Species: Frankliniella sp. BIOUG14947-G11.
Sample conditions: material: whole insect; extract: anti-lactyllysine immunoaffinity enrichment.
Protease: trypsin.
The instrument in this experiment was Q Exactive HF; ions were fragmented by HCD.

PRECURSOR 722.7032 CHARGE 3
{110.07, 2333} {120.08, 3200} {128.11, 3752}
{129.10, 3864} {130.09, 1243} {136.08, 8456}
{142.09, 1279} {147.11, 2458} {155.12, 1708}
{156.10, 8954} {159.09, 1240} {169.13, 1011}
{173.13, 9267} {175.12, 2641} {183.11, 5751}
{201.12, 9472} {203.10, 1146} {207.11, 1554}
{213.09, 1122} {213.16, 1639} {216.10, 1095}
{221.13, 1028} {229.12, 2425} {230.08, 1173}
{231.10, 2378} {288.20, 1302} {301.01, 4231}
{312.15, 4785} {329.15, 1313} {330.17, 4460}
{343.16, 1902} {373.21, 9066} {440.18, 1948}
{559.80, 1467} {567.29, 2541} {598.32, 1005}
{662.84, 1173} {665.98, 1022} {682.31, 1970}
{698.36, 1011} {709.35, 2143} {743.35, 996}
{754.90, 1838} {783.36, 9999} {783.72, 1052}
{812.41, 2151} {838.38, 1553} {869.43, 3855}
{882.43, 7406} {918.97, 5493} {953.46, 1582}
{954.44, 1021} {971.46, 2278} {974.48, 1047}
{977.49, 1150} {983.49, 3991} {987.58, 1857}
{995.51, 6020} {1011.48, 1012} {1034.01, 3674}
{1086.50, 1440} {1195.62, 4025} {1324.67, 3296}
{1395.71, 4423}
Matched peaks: 147.11 is y1 +K, 373.21 is y3 +PE, 567.29 is y5 +GH, 682.31 is y6 +D, 783.36 is y7 +T, 882.43 is y8 +V, 995.51 is y9 +L, 1195.62 is y10 +K[+72.0211], 598.32 is y10^2, 1324.67 is y11 +E, 662.84 is y11^2, 1395.71 is y12 +A, 698.36 is y12^2, 754.90 is y13^2 +L, 812.41 is y14^2 +D, 869.43 is y15^2 +N, 918.97 is y16^2 +V, 983.49 is y17^2 +E, 1034.01 is y18^2 +T, 201.12 is b2 +VT, 330.17 is b3 +E, 971.46 is b9, 129.10 is y1-18, 130.09 is y1-17, 977.49 is y9-18, 974.48 is y17-18^2, 183.11 is b2-18, 312.15 is b3-18, 953.46 is b9-18, 954.44 is b9-17, 173.13 is a2, 203.10 is TE-28 internal, 213.09 is TE-18 internal, 213.16 is LV internal, 229.12 is EV internal, 230.08 is ND internal, 231.10 is TE internal, 329.15 is VND internal, 343.16 is EVN internal, 110.07 is immonium H
Matches:
1) VTEVNDLAEK[+72.0211]LVTDGHPEK, highly likely
Molecular formula: C93H152N24O35
Calculated mass: 2165.0852 Da
Share of listed intensity explained: 71%
Bond coverage: 16 of 18